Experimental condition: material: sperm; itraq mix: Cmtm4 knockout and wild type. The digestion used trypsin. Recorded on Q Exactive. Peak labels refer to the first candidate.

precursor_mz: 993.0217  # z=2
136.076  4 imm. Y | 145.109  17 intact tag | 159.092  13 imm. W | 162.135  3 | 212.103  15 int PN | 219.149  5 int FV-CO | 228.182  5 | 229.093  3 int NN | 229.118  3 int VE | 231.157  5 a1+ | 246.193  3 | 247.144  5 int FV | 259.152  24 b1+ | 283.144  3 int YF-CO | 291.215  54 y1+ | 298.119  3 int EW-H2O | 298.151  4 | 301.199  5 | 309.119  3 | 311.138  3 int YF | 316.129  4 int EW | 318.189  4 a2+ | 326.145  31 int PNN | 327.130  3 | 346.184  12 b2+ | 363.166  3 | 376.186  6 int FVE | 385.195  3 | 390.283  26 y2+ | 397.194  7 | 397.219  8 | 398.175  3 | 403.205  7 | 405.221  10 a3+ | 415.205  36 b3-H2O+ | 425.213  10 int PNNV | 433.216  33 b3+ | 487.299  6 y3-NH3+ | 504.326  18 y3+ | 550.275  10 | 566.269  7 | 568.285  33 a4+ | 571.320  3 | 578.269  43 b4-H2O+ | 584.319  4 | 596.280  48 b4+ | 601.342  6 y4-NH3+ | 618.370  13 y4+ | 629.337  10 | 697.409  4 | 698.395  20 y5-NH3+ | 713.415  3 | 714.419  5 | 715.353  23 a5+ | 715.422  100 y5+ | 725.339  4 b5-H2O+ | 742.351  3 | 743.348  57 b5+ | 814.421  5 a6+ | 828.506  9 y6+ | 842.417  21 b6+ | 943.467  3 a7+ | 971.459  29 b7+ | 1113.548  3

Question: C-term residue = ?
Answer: That is lysine (K).

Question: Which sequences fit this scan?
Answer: (+144.10)-NSSYFVEWIPNNVK(+144.10) [99%]

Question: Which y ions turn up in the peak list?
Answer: y1, y2, y3, y4, y5 and y6.

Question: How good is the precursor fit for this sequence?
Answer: The m/z should be 993.0222 in theory, so the error is -0.5 ppm.

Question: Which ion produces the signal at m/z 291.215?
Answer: m/z 291.215 is labelled y1+, which refers to the last residue (K), charge 1+.

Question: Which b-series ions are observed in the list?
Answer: b1, b2, b3, b4, b5, b6 and b7.